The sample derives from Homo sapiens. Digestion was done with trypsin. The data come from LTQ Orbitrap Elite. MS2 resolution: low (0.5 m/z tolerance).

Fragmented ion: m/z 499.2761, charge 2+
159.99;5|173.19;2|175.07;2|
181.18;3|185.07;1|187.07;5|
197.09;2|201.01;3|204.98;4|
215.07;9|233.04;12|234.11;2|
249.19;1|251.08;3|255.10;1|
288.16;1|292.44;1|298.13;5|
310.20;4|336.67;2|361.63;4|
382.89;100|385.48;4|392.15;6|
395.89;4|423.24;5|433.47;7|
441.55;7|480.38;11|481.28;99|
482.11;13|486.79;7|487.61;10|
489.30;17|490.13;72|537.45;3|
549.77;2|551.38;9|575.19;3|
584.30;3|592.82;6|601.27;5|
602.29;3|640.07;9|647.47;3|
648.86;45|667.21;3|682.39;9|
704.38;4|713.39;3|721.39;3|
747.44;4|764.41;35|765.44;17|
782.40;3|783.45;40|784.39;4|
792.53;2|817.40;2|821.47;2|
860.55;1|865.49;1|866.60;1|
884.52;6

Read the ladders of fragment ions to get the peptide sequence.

Converting the precursor at m/z 499.2761 (2+) to neutral mass gives 996.538 Da.

y series (read from the C-terminus; start 19.018, water plus a proton):
y(n) 181.18: +162.16 = a gap that this step does not resolve
y(n) 310.20: +129.02 = E
y(n) 423.24: +113.04 = L/I
y(n) 551.38: +128.14 = K/Q
y(n) 682.39: +131.01 = M
y(n) 783.45: +101.06 = T
y(n) 884.52: +101.07 = T
MH+ - last y ion: 113.02 = L/I

b ladder, starting at 1.007 for a proton, read from the N-terminus:
b2 215.07: +214.06 = a gap, perhaps D + V, or L/I + T
b(n) 575.19: +360.12 = a gap that this step does not resolve
b(n) 817.40: +242.21 = a gap, perhaps E + L/I, or K/Q + N
Remaining mass between the last b ion and MH+ - H2O: 162.13 = a gap that this step does not resolve

Sequence with mass gaps: LTTM(K/Q)LE<162.16>. Mass does not tell L from I, so L stands for either.

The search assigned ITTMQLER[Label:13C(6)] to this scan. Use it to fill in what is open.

162.16 = R[Label:13C(6)] (calculated 162.121)
Its calculated mass is 996.537 Da, and the precursor gives 996.538.

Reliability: secure
What each peak is: 490.13 parent-H2O²⁺ | 783.45 y6 | 551.38 y4 | 215.07 b2 | 682.39 y5 | 884.52 y7 | 423.24 y3 | 298.13 b3-H2O | 187.07 a2 | 310.20 y2 | 784.39 y6 M+1 | 575.19 b5 | 181.18 y1 | 817.40 b7